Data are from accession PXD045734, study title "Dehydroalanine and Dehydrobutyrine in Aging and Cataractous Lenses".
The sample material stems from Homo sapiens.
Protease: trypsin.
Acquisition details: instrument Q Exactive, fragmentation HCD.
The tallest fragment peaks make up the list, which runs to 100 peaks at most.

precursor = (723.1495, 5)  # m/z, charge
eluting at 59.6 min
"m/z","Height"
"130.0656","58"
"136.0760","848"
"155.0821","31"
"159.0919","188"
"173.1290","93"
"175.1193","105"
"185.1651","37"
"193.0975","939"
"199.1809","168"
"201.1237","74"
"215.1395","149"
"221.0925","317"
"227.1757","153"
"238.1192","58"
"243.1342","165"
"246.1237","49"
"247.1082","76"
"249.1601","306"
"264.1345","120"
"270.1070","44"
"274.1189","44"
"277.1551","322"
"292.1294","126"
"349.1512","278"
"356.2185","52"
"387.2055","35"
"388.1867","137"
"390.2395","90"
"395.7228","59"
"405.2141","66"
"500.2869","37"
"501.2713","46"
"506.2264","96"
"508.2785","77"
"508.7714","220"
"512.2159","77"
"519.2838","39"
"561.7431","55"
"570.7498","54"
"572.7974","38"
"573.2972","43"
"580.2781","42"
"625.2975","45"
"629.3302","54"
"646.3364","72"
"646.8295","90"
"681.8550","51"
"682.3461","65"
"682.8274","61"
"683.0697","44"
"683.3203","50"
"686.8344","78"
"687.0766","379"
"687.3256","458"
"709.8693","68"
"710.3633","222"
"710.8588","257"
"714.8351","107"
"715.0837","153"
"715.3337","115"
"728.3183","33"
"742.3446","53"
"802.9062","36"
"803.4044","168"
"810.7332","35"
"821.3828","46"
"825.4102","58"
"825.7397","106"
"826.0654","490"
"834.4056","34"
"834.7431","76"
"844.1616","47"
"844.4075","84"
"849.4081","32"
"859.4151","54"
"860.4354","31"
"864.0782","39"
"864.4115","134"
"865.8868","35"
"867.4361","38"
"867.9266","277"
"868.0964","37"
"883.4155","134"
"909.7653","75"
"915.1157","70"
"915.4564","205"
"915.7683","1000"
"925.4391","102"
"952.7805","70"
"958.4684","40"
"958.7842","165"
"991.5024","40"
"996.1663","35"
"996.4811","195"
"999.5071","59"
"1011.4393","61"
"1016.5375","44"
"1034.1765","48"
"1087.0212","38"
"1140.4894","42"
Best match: GYQYLLEPGDFRHWN[+0.9840]EWGAFQPQ[+0.9840]MQSLRR
Certainty: moderate, 75%
Could also be: GYQYLLEPGDFRHWN[+0.9840]EWGAFQPQMQ[+0.9840]SLRR (very weak, 15%); GYQYLLEPGDFRHWNEWGAFQPQ[+0.9840]MQSLRR selected as M+1 (very weak, 5%)
Protein match: Beta-crystallin B1 (CRYBB1, P53674)
Species: Homo sapiens
Observed mass: 3610.711 Da
Ion assignments, assuming the first:
ion	m/z
y1	175.1193
y6^2	395.7228
y8	1016.5375
y8^2	508.7714
y9^2	572.7974
y10^2	646.3364
y11^2	681.8550
y12^2	710.3633
y13^2	803.4044
y14^2	867.9266
y15^2	925.4391
y17^2	1087.0212
y19^3	826.0654
y20^3	864.4115
y21^3	883.4155
y22^3	915.7683
y23^3	958.7842
y24^3	996.4811
y25^3	1034.1765
b2	221.0925
b3	349.1512
b4	512.2159
b5	625.2975
b7	867.4361
y6-17^2	387.2055
y8-17	999.5071
y14-17^2	859.4151
b7-18	849.4081
a2	193.0975
PG internal	155.0821
SL-28 internal	173.1290
LL-28 internal	199.1809
SL internal	201.1237
LE-28 internal	215.1395
LL internal	227.1757
LE internal	243.1342
YL-28 internal	249.1601
YQ-28 internal	264.1345
YL internal	277.1551
YQ internal	292.1294
LLE internal	356.2185
YLL internal	390.2395
QYL internal	405.2141
YLLE internal	519.2838
imm Y	136.0760
imm W	159.0919
y9^2 iso1	573.2972
y12^2 iso1	710.8588